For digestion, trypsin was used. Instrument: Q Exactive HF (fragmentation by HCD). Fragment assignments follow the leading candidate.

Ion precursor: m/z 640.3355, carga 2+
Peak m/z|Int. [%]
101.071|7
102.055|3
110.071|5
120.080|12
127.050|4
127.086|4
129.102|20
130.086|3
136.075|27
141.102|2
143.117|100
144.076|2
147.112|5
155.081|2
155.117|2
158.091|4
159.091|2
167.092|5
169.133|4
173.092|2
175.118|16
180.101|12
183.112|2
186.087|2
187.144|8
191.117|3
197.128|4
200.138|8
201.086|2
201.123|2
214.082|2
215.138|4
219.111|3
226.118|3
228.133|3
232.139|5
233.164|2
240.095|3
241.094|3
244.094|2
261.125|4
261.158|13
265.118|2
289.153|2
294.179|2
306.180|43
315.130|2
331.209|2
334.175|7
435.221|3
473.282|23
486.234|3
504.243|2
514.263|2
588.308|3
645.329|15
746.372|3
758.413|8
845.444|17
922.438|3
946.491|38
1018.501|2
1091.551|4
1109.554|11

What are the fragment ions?
136.075 imm. Y
143.117 a1
158.091 y1-NH3
175.118 y1
183.112 int(SL-H2O)
201.123 int(SL)
228.133 int(AVG)
232.139 y2
244.094 int(GDA)
265.118 int(YT)
306.180 a2
315.130 int(GDAA)
331.209 y3
334.175 b2
435.221 b3
473.282 y5
504.243 b4-H2O
588.308 y6
645.329 y7
758.413 y8
845.444 y9
946.491 y10
1091.551 y11-H2O
1109.554 y11

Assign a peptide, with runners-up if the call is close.
(+57.02)-LYTSLGDAAVGR
Conf.: 0.85
Other contenders: none of these 0.15

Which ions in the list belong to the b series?
b2 and b3.